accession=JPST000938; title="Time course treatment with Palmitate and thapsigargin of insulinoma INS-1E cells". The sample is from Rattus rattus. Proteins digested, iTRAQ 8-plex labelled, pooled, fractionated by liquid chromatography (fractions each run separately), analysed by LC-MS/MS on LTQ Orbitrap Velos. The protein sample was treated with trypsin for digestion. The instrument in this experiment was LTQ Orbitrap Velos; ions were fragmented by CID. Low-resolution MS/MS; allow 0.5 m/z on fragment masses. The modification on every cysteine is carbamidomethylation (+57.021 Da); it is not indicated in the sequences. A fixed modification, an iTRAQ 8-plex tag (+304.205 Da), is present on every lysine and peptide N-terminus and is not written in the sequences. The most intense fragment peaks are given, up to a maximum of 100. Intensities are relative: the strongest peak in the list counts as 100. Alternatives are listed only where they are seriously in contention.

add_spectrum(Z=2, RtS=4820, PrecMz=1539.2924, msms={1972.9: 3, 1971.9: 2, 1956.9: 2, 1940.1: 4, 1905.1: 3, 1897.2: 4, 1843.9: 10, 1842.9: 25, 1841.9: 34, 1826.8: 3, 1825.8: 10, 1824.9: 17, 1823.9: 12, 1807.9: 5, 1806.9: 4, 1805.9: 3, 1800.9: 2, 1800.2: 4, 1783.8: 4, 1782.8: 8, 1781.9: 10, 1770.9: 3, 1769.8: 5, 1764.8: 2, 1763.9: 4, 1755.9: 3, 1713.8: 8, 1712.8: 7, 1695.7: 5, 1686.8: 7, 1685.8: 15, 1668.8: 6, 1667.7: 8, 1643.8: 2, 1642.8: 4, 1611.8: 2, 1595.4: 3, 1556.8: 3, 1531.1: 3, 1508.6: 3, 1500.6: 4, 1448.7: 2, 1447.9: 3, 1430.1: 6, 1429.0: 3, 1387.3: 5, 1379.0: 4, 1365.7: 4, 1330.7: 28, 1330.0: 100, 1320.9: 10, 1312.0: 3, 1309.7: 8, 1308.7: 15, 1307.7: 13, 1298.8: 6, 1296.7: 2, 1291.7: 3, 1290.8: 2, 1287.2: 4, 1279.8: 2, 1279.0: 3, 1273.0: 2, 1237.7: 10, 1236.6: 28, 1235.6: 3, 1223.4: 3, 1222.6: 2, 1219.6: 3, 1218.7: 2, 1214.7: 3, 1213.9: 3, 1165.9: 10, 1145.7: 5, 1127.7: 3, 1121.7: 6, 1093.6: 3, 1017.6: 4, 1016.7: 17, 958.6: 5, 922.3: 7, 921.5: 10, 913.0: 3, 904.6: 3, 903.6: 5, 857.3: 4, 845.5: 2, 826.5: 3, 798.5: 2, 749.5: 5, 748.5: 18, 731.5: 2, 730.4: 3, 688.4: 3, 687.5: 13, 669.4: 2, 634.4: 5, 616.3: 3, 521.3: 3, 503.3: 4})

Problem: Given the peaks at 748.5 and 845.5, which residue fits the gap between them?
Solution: Taking the difference yields 97.0, in agreement with proline (P), residue mass 97.1.

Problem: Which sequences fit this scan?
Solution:
* DTINPLYDETFRYEISESLLAQR - confident, 99%

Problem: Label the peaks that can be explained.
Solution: 687.5 (y6) | 903.6 (y8) | 1016.7 (y9) | 1145.7 (y10) | 1308.7 (y11) | 1841.9 (y15) | 921.5 (y15++) | 1956.9 (y16) | 1165.9 (y19++) | 1222.6 (y20++) | 1330.0 (y22++) | 521.3 (b2) | 634.4 (b3) | 748.5 (b4) | 845.5 (b5) | 958.6 (b6) | 1121.7 (b7) | 1236.6 (b8) | 1365.7 (b9) | 669.4 (y6-H2O) | 798.5 (y7-H2O) | 1127.7 (y10-H2O) | 1290.8 (y11-H2O) | 1291.7 (y11-NH3) | 1447.9 (y12-NH3) | 1823.9 (y15-H2O) | 1824.9 (y15-NH3) | 1320.9 (y22-H2O++) | 503.3 (b2-H2O) | 616.3 (b3-H2O) | 730.4 (b4-H2O) | 1218.7 (b8-H2O) | 1219.6 (b8-NH3) | 1093.6 (a7) | 688.4 (y6 isotope) | 749.5 (b4 isotope) | 904.6 (y8 isotope) | 1017.6 (y9 isotope) | 1237.7 (b8 isotope) | 1309.7 (y11 isotope) | 1825.8 (y15-NH3 isotope) | 1842.9 (y15 isotope)

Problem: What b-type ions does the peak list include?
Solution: b2, b3, b4, b5, b6, b7, b8 and b9.

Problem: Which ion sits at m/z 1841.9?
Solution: The peak at m/z 1841.9 is the ion y15, which here means the last 15 residues (ETFRYEISESLLAQR), charge 1+.